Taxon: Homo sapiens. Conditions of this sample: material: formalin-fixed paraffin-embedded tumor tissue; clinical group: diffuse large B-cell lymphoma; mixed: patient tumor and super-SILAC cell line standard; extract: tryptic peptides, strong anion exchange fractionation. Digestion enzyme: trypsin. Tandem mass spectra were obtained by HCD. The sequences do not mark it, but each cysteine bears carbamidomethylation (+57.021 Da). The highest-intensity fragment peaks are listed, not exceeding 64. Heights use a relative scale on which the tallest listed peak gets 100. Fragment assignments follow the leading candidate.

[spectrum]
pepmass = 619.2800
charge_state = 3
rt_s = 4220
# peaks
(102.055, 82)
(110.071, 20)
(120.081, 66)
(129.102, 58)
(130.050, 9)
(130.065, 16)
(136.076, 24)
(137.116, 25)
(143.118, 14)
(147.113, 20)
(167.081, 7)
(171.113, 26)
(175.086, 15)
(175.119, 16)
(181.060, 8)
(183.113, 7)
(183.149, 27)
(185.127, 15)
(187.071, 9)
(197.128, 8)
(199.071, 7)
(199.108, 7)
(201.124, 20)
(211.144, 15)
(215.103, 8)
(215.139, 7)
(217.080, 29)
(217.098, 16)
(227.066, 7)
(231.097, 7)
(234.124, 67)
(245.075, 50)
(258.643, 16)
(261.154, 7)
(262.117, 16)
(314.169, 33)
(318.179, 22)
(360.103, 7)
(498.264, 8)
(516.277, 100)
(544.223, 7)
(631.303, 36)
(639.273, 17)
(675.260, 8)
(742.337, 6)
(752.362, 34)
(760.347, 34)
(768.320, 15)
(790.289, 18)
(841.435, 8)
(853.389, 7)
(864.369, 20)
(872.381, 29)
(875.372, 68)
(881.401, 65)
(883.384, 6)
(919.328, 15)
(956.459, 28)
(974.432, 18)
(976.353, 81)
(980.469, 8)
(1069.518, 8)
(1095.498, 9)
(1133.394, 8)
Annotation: 516.277 y5+, 102.055 immonium E, 875.372 y8+, 881.401 b8+, 129.102 y1-H2O+, 631.303 y6+, 760.347 y7+, 752.362 b7+, 183.149 a2+, 318.179 y3+, 864.369 b8-NH3+, 147.113 y1+, 974.432 y9+, 639.273 int PPNTND, 258.643 y5++, 211.144 b2+, 1095.498 b10+, 498.264 y5-H2O+, 980.469 b9+, 360.103 int DED, 261.154 y2+, 742.337 y7-H2O+
ID: LPPNTNDEVDEDPTGNK with an M+1 precursor
Chance of being right: 85%
Formula: C76H119N21O33
Theoretical neutral mass: 1853.8279 Da
Matched intensity: 46%
Backbone bonds with an ion: 10 of 16
Protein's organism: Homo sapiens
Order taken from the database: L1-P2, P3-D7, P13-T14